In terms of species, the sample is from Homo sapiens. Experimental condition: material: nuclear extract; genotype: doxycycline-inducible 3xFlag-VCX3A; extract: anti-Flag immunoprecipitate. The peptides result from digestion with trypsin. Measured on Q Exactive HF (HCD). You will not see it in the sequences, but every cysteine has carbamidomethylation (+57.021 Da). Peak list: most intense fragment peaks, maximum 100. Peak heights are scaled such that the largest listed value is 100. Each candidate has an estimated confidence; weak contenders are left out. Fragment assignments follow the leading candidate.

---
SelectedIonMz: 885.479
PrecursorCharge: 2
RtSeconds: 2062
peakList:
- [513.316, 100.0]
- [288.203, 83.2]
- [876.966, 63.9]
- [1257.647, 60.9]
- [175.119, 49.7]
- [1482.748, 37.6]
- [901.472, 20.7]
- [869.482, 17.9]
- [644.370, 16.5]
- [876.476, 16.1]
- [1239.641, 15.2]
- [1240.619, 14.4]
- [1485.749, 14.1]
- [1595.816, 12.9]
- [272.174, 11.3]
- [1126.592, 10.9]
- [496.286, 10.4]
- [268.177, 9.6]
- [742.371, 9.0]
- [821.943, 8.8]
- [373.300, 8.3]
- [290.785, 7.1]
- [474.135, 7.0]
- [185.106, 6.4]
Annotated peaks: 175.119 y1 | 268.177 b2-NH3 | 288.203 y2 | 496.286 b4-NH3 | 513.316 b4 | 644.370 y5 | 869.482 b7 | 876.476 prec-H2O 2+ | 876.966 prec-NH3 2+ | 901.472 y7 | 1126.592 b9 | 1239.641 y10-H2O | 1240.619 y10-NH3 | 1257.647 y10 | 1482.748 b12 | 1485.749 y12 | 1595.816 b13
Possible peptides:
#1 KRLDQVEQELNELR [0.90]
PTMs: none; Molecular formula: C74H128N24O26; Bond coverage: 6 of 13; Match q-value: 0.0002; Protein match: Structural maintenance of chromosomes protein 3 (SMC3, Q9UQE7); Location: 838-851; Observed mass: 1768.943 Da; Stretches of unproven order: K1-R2, L3-D4, Q5-E7, Q8-E9, L10-E12